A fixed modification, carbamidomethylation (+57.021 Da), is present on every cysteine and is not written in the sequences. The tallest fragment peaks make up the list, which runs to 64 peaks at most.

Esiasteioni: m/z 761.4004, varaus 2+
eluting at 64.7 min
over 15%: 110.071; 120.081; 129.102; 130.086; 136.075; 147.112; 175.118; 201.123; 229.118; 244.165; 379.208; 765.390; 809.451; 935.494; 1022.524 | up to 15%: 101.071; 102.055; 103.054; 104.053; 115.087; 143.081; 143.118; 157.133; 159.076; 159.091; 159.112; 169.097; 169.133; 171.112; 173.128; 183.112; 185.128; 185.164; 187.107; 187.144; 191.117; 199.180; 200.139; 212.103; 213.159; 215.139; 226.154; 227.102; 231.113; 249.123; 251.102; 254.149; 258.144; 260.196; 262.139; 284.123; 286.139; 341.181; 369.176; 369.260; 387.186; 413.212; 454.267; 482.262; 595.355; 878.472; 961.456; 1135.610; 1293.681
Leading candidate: DLGTLSGIGTLDGFR
P(correct): 0.99
Runners-up: nothing close
Mods: none
Precursor mass error: +1.8 ppm
Explained intensity: 44%
Cleavages seen: 9 of 14
Observed mass: 1520.786 Da
Residues whose order the peaks leave open: D1-L2, G9-D12, G13-F14
Marked peaks:
120.081	Imm-F
143.118	internal LG-28
159.076	internal GT
171.112	internal LG
175.118	y1
187.144	internal TL-28
201.123	a2
215.139	internal TL
229.118	b2
258.144	a3
286.139	b3
369.176	b4-18
379.208	y3
387.186	b4
482.262	b5-18
765.390	y7
878.472	y8
935.494	y9
1022.524	y10
1135.610	y11
1293.681	y13

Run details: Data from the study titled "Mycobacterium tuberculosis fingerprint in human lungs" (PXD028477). Species listed for the study: Homo sapiens and Mycobacterium tuberculosis H37Rv. Sample details: material: exhaled breath condensate; extract: total protein, trypsin digest. Peptides were generated by digestion with trypsin. Spectra were acquired on Q Exactive HF-X.